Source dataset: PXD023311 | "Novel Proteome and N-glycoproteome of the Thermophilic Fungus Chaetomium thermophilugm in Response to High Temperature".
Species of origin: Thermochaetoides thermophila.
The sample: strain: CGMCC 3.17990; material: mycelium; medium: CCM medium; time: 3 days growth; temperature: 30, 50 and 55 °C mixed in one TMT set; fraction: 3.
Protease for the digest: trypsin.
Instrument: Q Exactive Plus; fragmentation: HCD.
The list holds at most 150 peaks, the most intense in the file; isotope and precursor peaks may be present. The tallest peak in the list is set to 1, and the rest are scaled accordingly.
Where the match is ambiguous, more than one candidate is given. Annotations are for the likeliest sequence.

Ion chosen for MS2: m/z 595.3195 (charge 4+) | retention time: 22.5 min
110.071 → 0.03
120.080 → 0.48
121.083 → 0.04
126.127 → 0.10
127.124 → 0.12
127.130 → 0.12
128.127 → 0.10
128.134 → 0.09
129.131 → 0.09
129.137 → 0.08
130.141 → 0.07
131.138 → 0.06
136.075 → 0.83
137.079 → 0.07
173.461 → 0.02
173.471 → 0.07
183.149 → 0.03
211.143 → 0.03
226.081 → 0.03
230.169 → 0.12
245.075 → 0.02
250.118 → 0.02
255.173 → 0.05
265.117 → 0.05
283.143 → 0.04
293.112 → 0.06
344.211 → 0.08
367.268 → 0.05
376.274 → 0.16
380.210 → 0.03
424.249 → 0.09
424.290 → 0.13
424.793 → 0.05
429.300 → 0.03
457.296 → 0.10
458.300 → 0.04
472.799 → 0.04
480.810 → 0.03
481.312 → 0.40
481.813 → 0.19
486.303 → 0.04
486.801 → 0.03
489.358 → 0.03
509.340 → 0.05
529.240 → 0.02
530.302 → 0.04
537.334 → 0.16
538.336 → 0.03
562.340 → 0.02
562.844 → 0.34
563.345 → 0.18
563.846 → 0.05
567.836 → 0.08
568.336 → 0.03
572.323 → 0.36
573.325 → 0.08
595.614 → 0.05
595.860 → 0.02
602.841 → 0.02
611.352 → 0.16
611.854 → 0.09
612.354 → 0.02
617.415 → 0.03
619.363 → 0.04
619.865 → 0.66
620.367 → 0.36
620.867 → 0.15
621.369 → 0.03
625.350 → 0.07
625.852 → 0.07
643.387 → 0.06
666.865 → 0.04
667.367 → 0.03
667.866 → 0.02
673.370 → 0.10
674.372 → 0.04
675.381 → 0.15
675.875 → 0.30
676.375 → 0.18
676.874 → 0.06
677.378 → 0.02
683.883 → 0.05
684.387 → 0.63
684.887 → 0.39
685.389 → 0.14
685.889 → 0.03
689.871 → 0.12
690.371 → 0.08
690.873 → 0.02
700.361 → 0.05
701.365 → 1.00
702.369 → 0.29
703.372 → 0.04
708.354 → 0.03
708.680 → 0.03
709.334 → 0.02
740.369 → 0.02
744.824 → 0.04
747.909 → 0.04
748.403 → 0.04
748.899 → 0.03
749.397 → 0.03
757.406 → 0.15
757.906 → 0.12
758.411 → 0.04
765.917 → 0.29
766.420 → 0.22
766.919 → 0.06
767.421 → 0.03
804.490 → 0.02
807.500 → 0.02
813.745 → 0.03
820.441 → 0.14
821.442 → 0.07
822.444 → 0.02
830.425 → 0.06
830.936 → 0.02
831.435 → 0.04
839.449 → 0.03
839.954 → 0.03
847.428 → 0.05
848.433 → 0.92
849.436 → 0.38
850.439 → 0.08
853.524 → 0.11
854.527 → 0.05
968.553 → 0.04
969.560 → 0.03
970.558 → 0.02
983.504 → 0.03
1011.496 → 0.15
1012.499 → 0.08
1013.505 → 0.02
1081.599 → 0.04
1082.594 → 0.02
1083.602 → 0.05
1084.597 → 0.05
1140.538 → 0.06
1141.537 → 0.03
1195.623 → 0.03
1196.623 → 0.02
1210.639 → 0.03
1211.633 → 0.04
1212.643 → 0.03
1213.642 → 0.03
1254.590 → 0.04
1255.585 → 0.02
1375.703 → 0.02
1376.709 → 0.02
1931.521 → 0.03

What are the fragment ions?
| m/z | ion |
|---|---|
| 376.274 | y(1) +K[TMT6plex] |
| 367.268 | y(2)^2 +K[TMT6plex] |
| 424.290 | y(3)^2 +N |
| 481.312 | y(4)^2 +N |
| 562.844 | y(5)^2 +Y |
| 619.865 | y(6)^2 +N |
| 684.387 | y(7)^2 +E |
| 765.917 | y(8)^2 +Y |
| 839.449 | y(9)^2 +F |
| 344.211 | b(1) +[TMT6plex]-N |
| 457.296 | b(2) +I |
| 572.323 | b(3) +D |
| 701.365 | b(4) +E |
| 848.433 | b(5) +F |
| 1011.496 | b(6) +Y |
| 1140.538 | b(7) +E |
| 1254.590 | b(8) +N |
| 472.799 | y(4)-NH3^2 |
| 611.352 | y(6)-NH3^2 |
| 675.381 | y(7)-H2O^2 |
| 675.875 | y(7)-NH3^2 |
| 757.406 | y(8)-NH3^2 |
| 830.425 | b(5)-H2O |
| 429.300 | a(2) |
| 673.370 | a(4) |
| 820.441 | a(5) |
| 983.504 | a(6) |
| 245.075 | int. DE |
| 265.117 | int. YE-CO |
| 293.112 | int. YE |
| 120.080 | imm(F) |
| 136.075 | imm(Y) |
| 230.169 | cleaved tag |
| 126.127 | reporter |
| 127.124 | reporter |
| 127.130 | reporter |
| 128.127 | reporter |
| 128.134 | reporter |
| 129.131 | reporter |
| 129.137 | reporter |
| 130.141 | reporter |
| 131.138 | reporter |
| 121.083 | imm(F)+i |
| 137.079 | imm(Y)+i |
| 424.793 | y(3)^2+i |
| 458.300 | b(2)+i |
| 481.813 | y(4)^2+i |
| 563.345 | y(5)^2+i |
| 563.846 | y(5)^2+2i |
| 573.325 | b(3)+i |
| 611.854 | y(6)-NH3^2+i |
| 612.354 | y(6)-NH3^2+2i |
| 620.367 | y(6)^2+i |
| 620.867 | y(6)^2+2i |
| 621.369 | y(6)^2+3i |
| 674.372 | a(4)+i |
| 676.375 | y(7)-NH3^2+i |
| 676.874 | y(7)-NH3^2+2i |
| 677.378 | y(7)-NH3^2+3i |
| 684.887 | y(7)^2+i |
| 685.389 | y(7)^2+2i |
| 685.889 | y(7)^2+3i |
| 702.369 | b(4)+i |
| 703.372 | b(4)+2i |
| 757.906 | y(8)-NH3^2+i |
| 758.411 | y(8)-NH3^2+2i |
| 766.420 | y(8)^2+i |
| 766.919 | y(8)^2+2i |
| 767.421 | y(8)^2+3i |
| 821.442 | a(5)+i |
| 822.444 | a(5)+2i |
| 831.435 | b(5)-H2O+i |
| 839.954 | y(9)^2+i |
| 849.436 | b(5)+i |
| 850.439 | b(5)+2i |
| 1012.499 | b(6)+i |
| 1013.505 | b(6)+2i |
| 1141.537 | b(7)+i |
| 1255.585 | b(8)+i |

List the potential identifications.
  [TMT6plex]-NIDEFYENYNNK[TMT6plex]K[TMT6plex], high